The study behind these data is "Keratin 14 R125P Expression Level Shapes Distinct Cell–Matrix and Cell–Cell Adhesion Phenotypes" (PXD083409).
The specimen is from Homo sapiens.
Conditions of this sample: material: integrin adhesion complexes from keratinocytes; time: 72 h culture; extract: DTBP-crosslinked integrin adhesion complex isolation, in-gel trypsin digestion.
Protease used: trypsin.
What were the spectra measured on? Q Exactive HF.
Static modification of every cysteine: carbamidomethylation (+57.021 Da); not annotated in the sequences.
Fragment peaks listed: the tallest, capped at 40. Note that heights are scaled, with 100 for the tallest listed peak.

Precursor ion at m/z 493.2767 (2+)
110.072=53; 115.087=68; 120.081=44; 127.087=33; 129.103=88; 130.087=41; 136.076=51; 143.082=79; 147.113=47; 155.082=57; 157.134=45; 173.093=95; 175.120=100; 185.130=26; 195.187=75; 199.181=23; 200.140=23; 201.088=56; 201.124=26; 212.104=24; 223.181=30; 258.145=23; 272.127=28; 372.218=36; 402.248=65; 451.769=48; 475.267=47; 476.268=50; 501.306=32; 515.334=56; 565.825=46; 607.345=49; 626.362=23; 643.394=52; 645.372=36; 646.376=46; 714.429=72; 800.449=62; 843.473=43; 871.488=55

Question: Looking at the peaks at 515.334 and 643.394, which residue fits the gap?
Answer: Delta = 128.060; match: glutamine (Q) (residue mass 128.059).

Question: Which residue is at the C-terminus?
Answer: Arginine, written R.

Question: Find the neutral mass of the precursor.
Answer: In daltons, 984.539, from (m/z − 1.00728) × 2.

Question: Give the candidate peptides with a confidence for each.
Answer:
1) AAEAQLGGLR (99%)

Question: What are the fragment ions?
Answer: 115.087 a2; 143.082 b2; 175.120 y1; 272.127 b3; 402.248 y4; 515.334 y5; 626.362 y6-NH3; 643.394 y6; 714.429 y7; 843.473 y8

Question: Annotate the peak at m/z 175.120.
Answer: m/z 175.120 is labelled y1, which refers to the last residue (R), charge 1+.